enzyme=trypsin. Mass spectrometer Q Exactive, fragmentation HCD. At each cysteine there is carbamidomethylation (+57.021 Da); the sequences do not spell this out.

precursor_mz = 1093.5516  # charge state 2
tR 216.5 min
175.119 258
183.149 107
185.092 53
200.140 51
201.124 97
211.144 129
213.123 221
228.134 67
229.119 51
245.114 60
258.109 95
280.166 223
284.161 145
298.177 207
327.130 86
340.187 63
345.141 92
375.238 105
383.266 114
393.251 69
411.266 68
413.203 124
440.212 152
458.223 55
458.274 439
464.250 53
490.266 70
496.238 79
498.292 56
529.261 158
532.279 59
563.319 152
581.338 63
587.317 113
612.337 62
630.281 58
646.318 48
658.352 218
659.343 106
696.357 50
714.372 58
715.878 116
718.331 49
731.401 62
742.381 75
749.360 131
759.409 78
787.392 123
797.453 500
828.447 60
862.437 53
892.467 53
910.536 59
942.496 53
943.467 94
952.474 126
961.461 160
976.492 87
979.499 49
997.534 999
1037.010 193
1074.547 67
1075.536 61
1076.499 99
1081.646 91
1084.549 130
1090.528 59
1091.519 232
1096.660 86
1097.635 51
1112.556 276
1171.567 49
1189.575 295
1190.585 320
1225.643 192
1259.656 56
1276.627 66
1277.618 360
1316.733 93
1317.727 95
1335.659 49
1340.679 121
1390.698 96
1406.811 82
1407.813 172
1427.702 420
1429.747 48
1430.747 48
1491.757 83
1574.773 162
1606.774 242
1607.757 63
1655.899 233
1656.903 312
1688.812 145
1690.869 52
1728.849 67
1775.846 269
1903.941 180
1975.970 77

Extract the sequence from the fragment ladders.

Precursor (2+) at m/z 1093.5516: neutral mass 2185.089 Da.

From the C-terminus, the y series, with water plus one proton (19.018) as its origin:
y1 175.119: +156.101 = R
y(n) 458.274: +283.155 = a stretch of undetermined residues
y(n) 587.317: +129.043 = E
y(n) 658.352: +71.035 = A
y(n) 787.392: +129.040 = E
y(n) 997.534: +210.142 = a gap (could be L/I + P, in either order)
y(n) 1112.556: +115.022 = D
y(n) 1225.643: +113.087 = L/I
y(n) 1340.679: +115.036 = D
y(n) 1427.702: +87.023 = S
y(n) 1574.773: +147.071 = F
y(n) 1688.812: +114.039 = N
y(n) 1775.846: +87.034 = S
y(n) 1975.970: +200.124 = a gap (could be L/I + S, or T + V, in either order)
The whole peptide (MH+) lies 210.13 above the last y ion, matching a gap (could be L/I + P, in either order)

We read the b series from the N-terminus, starting from a proton (1.007):
b2 211.144: +210.137 = a gap (could be L/I + P, in either order)
b3 298.177: +87.033 = S
b5 498.292: +200.115 = a gap (could be L/I + S, or T + V, in either order)
b6 612.337: +114.045 = N
b7 759.409: +147.072 = F
b9 961.461: +202.052 = a gap (could be D + S, in either order)
b10 1074.547: +113.086 = L/I
b11 1189.575: +115.028 = D
b(n) 1728.849: +539.274 = a stretch of undetermined residues

From b 298.177, y 1775.846 and the neutral mass: 113.08 = L/I

What the steps support is [gap 210.137]SLSNFSDLD[gap 210.142]EAE[gap 283.155]R; they leave the rest open. I and L are not distinguished.

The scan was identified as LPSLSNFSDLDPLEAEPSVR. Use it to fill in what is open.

Gap 210.137 -> LP (210.137)
Gap 210.142 -> PL (210.137)
Gap 283.155 -> PSV (283.153)
Whole peptide: calculated 2185.090 Da, measured 2185.089.

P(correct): 99%
Fragment matches: 175.119 (y1), 183.149 (a2), 185.092 (PS internal), 201.124 (SL internal), 211.144 (b2), 229.119 (DL internal), 280.166 (b3-H2O), 284.161 (PSV internal), 298.177 (b3), 340.187 (PLE internal), 393.251 (b4-H2O), 413.203 (EPSV internal), 458.274 (y4), 498.292 (b5), 587.317 (y5), 612.337 (b6), 646.318 (PSLSNF internal), 658.352 (y6), 742.381 (b7-NH3), 759.409 (b7), 787.392 (y7), 961.461 (b9), 997.534 (y9), 1037.010 (y19++), 1074.547 (b10), 1084.549 (precursor-H2O++), 1112.556 (y10), 1171.567 (b11-H2O), 1189.575 (b11), 1190.585 (b11 isotope), 1225.643 (y11), 1340.679 (y12), 1427.702 (y13), 1574.773 (y14), 1688.812 (y15), 1728.849 (b16), 1775.846 (y16), 1975.970 (y18)